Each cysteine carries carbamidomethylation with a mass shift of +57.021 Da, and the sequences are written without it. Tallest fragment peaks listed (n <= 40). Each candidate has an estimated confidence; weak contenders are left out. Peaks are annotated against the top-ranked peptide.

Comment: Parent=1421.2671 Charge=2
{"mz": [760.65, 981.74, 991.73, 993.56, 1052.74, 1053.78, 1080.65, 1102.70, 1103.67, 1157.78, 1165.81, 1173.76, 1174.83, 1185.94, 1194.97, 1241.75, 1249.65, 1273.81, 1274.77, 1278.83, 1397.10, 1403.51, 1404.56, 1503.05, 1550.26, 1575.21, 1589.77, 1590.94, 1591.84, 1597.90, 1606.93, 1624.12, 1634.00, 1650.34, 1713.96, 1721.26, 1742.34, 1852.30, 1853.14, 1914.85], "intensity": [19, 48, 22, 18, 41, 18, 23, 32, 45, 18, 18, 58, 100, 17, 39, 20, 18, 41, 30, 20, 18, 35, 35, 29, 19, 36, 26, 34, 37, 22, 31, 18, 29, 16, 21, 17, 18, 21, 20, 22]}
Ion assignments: 760.65 = y6 or b7-18, 1102.70 = y9, 1173.76 = y10, 1503.05 = y13, 1589.77 = y14
Candidate: ELVLPLIVLDFSTEVANNNDFIVTR(+10)
Posterior probability: 55%
Also possible: -
Measured neutral mass: 2840.520 Da

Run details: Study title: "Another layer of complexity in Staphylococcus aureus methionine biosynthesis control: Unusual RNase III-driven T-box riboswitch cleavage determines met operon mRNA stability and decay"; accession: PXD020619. The material is from Staphylococcus aureus subsp. aureus str. Newman. Proteolysis was carried out with trypsin. Which fragmentation method? CID. The fragment scans are low resolution (about ±0.5 m/z).